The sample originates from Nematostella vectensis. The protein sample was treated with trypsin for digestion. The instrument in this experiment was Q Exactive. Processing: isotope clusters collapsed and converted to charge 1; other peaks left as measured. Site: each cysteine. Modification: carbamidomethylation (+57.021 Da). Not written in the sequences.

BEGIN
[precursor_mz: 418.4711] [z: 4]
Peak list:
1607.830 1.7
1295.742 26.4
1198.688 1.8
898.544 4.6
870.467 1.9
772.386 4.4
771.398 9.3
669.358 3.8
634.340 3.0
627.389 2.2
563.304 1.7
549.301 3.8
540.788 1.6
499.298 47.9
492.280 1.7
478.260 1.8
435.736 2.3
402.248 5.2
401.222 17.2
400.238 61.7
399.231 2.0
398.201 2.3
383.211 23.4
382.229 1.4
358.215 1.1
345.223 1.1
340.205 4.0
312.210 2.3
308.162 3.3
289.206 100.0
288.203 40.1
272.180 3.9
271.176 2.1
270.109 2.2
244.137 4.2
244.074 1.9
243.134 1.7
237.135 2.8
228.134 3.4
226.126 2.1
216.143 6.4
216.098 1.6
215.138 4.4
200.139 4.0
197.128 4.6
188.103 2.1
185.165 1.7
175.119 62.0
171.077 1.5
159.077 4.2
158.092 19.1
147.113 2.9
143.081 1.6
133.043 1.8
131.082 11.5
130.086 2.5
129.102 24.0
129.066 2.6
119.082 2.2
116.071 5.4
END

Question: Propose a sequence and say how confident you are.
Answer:
1. NTCPGDKSALKPGGLR	99%

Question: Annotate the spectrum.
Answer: 131.082 (internal-SA-CO), 133.043 (imm. C(cam)), 158.092 (y1-NH3), 159.077 (internal-SA), 175.119 (y1), 188.103 (a2), 216.098 (b2), 228.134 (internal-GGL), 270.109 (internal-PGD), 271.176 (y8^3), 288.203 (y2), 345.223 (y3), 398.201 (internal-PGDK), 400.238 (y12^3), 402.248 (y4), 499.298 (y5), 627.389 (y6), 898.544 (y9), 1198.688 (y12), 1295.742 (y13)

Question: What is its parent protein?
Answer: Serine hydroxymethyltransferase (NEMVEDRAFT_v1g129467, A7SS63), residues 376 to 391 (other genes whose proteins hold it: 1).

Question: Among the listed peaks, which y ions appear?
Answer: y1, y2, y3, y4, y5, y6, y8, y9, y12 and y13.

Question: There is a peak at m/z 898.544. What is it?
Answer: m/z 898.544 is due to y9, that is, the last 9 residues (SALKPGGLR), charge 1+.